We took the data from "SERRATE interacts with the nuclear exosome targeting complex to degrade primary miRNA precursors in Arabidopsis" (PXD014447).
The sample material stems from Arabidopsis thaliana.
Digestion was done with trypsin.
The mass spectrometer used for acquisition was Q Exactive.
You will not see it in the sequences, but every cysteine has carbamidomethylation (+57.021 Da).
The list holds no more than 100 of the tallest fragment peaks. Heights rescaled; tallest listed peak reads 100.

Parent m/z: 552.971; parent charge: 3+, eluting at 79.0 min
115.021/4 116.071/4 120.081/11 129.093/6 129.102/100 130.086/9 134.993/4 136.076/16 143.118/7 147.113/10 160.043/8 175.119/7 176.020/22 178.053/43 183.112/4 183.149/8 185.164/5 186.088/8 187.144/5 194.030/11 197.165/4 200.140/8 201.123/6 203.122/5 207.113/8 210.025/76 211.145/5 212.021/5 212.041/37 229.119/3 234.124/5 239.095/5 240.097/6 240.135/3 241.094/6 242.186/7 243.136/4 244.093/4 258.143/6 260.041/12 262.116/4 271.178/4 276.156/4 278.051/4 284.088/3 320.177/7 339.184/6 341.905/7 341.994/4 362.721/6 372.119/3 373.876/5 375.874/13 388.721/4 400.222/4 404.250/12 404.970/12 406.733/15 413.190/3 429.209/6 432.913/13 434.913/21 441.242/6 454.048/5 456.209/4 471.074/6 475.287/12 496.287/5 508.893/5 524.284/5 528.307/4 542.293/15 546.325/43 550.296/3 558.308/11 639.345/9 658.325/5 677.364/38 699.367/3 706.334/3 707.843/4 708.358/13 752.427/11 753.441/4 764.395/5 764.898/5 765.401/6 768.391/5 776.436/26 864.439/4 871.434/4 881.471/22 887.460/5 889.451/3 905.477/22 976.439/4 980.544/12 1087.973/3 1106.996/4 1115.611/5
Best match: LKGQDPLEVMAAKEK [99%]
Modified residues: none; Calculated mass: 1655.8916 Da; Share of listed intensity explained: 43%; Backbone bonds with an ion: 11 of 14; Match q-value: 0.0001; Measured neutral mass: 1655.891 Da; Order not shown by the fragments: L1-K2, G3-D5
Labelled peaks: 129.102 -> y1-18; 130.086 -> y1-17; 147.113 -> y1; 242.186 -> b2; 258.143 -> y2-18; 271.178 -> int AAK; 276.156 -> y2; 320.177 -> b6^2+; 339.184 -> y6^2+; 388.721 -> y7^2+; 404.250 -> y3; 429.209 -> int KGQD; 441.242 -> b8^2+; 475.287 -> y4; 524.284 -> b5-18; 528.307 -> y5-18; 542.293 -> b5; 546.325 -> y5; 558.308 -> y10^2+; 639.345 -> b6; 677.364 -> y6; 699.367 -> y13-18^2+; 708.358 -> y13^2+; 752.427 -> b7; 776.436 -> y7; 864.439 -> b8-17; 881.471 -> b8; 887.460 -> y8-18; 905.477 -> y8; 980.544 -> b9; 1115.611 -> y10